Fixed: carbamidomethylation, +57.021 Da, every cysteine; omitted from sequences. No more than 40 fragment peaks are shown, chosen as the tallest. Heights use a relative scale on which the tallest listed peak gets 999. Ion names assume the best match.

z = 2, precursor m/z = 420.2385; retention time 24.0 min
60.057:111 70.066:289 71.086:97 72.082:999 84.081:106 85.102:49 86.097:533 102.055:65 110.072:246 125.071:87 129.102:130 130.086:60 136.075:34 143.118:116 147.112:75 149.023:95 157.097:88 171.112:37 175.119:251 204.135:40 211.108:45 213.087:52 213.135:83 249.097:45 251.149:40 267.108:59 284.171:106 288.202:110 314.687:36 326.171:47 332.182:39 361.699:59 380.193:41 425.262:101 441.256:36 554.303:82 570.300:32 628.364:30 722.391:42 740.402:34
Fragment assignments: 175.119: y(1) | 288.202: y(2) | 441.256: y(3) | 570.300: y(4) | 740.402: y(6) | 157.097: b(2) | 722.391: y(6)-18 | 361.699: y(6)-18^2 | 129.102: a(2) | 143.118: internal GL-28 | 171.112: internal GL | 72.082: imm V | 86.097: imm L/I | 102.055: imm E | 110.072: imm H
Rank 1: VGLEH(+15.99)LR, 40% / something unlisted, 60%

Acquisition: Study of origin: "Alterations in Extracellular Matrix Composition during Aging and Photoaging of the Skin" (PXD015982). This one is from Homo sapiens. Conditions of this sample: material: skin, inner arm (sun-protected). Digestion protease: trypsin. Data acquired on LTQ Orbitrap Velos.